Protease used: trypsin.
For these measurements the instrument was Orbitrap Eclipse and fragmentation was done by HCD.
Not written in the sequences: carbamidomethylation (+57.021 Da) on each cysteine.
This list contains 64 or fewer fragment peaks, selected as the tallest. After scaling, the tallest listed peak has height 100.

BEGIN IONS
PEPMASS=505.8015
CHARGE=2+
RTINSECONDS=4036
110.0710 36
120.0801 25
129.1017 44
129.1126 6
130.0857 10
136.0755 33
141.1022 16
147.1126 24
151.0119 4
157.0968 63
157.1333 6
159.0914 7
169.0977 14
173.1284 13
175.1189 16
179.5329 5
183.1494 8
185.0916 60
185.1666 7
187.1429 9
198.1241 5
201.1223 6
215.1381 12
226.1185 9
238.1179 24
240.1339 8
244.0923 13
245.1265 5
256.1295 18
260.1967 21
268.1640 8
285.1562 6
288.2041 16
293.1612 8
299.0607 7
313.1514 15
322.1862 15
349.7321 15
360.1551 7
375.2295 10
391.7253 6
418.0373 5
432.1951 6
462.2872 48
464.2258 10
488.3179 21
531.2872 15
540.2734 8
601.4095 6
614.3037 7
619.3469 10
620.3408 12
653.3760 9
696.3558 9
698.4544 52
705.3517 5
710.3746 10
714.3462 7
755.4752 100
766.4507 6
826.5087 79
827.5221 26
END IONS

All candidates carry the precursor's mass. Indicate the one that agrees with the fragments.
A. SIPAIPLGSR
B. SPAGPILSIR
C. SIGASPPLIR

Result: B, SPAGPILSIR.

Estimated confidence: very high, 99%
Assignments: {"imm(R)": 129.1126, "internal PA-CO": 141.1022, "a2": 157.0968, "internal PA": 169.0977, "internal LS-CO": 173.1284, "y1": 175.1189, "b2": 185.0916, "internal LS": 201.1223, "internal PAG": 226.1185, "b3-H2O": 238.1179, "b3": 256.1295, "internal GPI": 268.1640, "a4": 285.1562, "y2": 288.2041, "b4": 313.1514, "y6^2": 349.7321, "y3": 375.2295, "y9^2": 462.2872, "y4": 488.3179, "y5": 601.4095, "y6": 698.4544, "y7": 755.4752, "y8": 826.5087}